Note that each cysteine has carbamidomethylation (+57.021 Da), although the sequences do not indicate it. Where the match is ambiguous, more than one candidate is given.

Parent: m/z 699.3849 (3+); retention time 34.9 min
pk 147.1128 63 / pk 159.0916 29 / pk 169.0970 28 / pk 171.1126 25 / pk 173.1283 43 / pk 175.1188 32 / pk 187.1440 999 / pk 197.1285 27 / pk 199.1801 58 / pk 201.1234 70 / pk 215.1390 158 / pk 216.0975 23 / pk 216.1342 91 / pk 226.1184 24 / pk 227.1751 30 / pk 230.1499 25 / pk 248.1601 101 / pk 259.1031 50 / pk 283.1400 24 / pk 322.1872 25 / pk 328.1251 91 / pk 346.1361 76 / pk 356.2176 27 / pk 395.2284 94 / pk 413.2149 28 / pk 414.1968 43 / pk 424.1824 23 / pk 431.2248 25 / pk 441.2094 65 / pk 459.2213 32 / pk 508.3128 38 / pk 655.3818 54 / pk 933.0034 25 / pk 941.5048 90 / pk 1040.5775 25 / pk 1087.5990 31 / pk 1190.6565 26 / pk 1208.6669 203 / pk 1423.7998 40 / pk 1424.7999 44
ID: TISGNSISKPANTGIFIFTK
Match confidence: probable, 90%
Mods: none
Elemental formula: C95H154N24O29
Theoretical neutral mass: 2095.1314 Da
Intensity explained: 83%
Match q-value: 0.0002
Peak annotations: 147.1128 is y1 | 169.0970 is int PA | 171.1126 is int GI | 173.1283 is int IS-CO | 187.1440 is a2 | 197.1285 is b2-H2O | 201.1234 is int IS | 215.1390 is b2 | 216.0975 is int NT | 216.1342 is int SK | 230.1499 is y2-H2O | 248.1601 is y2 | 259.1031 is int SGN | 283.1400 is int PAN | 346.1361 is int SGNS | 395.2284 is y3 | 441.2094 is int PANTG | 508.3128 is y4 | 655.3818 is y5 | 941.5048 is y18 2+ | 1040.5775 is y9 | 1190.6565 is y11-H2O | 1208.6669 is y11 | 1423.7998 is y13 | 1424.7999 is y13 13C

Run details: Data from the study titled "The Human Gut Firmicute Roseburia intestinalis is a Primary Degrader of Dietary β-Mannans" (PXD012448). Taxonomy: Roseburia intestinalis L1-82. Experimental condition: strain: L1-82; genome: PRJNA30005; medium: YCFA with 0.5% acetylated galactoglucomannan; time: mid-exponential phase. Enzyme used for proteolysis: trypsin. Instrument and fragmentation method: Q Exactive, HCD.